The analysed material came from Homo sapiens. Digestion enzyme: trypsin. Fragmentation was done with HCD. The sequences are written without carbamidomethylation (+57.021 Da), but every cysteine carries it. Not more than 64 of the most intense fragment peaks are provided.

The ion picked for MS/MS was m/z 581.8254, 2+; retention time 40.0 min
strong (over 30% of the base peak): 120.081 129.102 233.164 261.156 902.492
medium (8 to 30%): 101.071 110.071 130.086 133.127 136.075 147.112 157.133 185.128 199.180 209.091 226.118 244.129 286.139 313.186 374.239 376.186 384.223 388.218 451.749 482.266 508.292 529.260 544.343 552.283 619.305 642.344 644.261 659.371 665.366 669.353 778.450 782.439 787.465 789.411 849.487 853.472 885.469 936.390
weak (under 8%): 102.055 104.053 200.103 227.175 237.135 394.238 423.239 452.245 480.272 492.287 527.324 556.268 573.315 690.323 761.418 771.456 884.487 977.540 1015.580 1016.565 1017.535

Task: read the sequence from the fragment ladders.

A precursor at m/z 581.8254 with charge 2+ means a neutral mass of 1161.636 Da.

With water plus a proton (19.018) as the starting point, the y ladder from the C-terminus reads:
y1 147.112: +128.094 = K
y3 374.239: +227.127 = a gap, perhaps A + R, or L/I + N, or Q + V
y5 544.343: +170.104 = a gap, perhaps A + V, or G + L/I
y6 659.371: +115.028 = D
y7 787.465: +128.094 = K
y9 1015.580: +228.115 = a gap, perhaps D + L/I, or E + V
Step from the last y ion to MH+: 147.06 = F

b series | from N-terminus | start H+ (1.007):
b2 261.156: +260.149 = a gap, perhaps F + L/I
b3 376.186: +115.030 = D
b5 619.305: +243.119 = a gap, perhaps D + K, or G + W, or R + S
b7 789.411: +170.106 = a gap, perhaps A + V, or G + L/I
b8 902.492: +113.081 = L/I
End of the b ladder to MH+ - H2O: 242.14 = a gap, perhaps E + L/I, or K + N

From b 261.156, y 1015.580 and the neutral mass: 113.09 = L/I
From b 902.492, y 147.112 and the neutral mass: 114.05 = N

Reading, N- to C-terminus: FLDKD[170.106]LNK (unresolved stretches are given as masses). L is written for L/I.

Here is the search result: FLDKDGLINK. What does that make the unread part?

GL accounts for the 170.106 gap (calc. 170.106).
The whole peptide comes to 1161.639 Da, against 1161.636 measured.

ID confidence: confident
Fragment matches:
- 147.112: y1
- 374.239: y3
- 544.343: y5
- 659.371: y6
- 787.465: y7
- 394.238: y7^2+
- 1015.580: y9
- 508.292: y9^2+
- 261.156: b2
- 376.186: b3
- 619.305: b5
- 789.411: b7
- 902.492: b8
- 451.749: b8^2+
- 129.102: y1-H2O
- 130.086: y1-NH3
- 244.129: y2-NH3
- 527.324: y5-NH3
- 642.344: y6-NH3
- 884.487: b8-H2O
- 885.469: b8-NH3
- 233.164: a2
- 761.418: a7
- 573.315: precursor-NH3^2+
- 199.180: int LI-CO
- 227.175: int LI
- 286.139: int DGL
- 120.081: imm. F